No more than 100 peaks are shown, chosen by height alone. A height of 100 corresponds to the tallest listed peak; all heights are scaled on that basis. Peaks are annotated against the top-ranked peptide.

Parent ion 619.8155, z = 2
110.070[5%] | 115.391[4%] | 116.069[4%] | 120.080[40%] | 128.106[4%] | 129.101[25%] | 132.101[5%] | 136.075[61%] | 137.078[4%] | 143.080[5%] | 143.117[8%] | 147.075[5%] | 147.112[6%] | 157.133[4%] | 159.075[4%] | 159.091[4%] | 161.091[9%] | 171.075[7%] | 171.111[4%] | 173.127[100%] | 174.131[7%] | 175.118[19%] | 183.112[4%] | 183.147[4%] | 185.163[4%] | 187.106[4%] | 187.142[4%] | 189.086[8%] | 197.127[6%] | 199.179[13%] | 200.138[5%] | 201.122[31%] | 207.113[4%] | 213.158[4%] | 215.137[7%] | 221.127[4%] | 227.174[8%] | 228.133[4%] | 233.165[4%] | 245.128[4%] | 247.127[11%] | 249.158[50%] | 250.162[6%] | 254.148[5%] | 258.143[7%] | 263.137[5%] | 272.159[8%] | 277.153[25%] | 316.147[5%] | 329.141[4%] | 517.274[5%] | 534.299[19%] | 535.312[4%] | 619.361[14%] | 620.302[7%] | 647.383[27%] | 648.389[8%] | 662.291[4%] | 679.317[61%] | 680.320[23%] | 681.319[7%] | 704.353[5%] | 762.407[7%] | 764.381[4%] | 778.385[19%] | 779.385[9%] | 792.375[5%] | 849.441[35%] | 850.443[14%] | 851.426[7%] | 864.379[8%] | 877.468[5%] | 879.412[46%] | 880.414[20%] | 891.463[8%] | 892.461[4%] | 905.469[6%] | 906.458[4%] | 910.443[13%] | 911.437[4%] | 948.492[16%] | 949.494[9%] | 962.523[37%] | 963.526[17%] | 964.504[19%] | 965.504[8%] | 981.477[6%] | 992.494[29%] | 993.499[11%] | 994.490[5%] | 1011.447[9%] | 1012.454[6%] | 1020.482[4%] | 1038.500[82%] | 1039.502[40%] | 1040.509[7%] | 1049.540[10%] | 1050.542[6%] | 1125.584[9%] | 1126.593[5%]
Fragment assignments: y2 247.127 | y8 910.443 | y9 981.477 | y10 1038.500 | b2 201.122 | b3 258.143 | b9 879.412 | b10 992.494 | y10-H2O 1020.482 | b2-H2O 183.112 | a2 173.127 | a10 964.504 | VGA internal 228.133 | a2+i 174.131 | b9+i 880.414 | a10+i 965.504 | b10+i 993.499 | y10+i 1039.502 | y10+2i 1040.509
Candidate peptides:
1. TVGAGQITEIID plus a sodium ion in place of a proton (+21.982 Da), site not determined (confidence 0.45)
2. TVGAGQITELLD with a sodium ion in place of a proton (+21.982 Da) (unlocalised) (confidence 0.45)
The I/L forms fit the peaks equally well.
Observed mass: 1237.616 Da

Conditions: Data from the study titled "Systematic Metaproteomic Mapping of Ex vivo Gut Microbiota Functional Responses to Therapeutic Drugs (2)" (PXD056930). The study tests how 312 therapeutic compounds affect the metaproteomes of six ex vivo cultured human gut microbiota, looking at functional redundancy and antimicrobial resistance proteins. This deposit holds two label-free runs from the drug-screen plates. Conditions of this sample: organism: human gut metagenome; material: feces (ex vivo cultured gut microbiota). Proteolysis: trypsin. Setup: Orbitrap Exploris 480, HCD.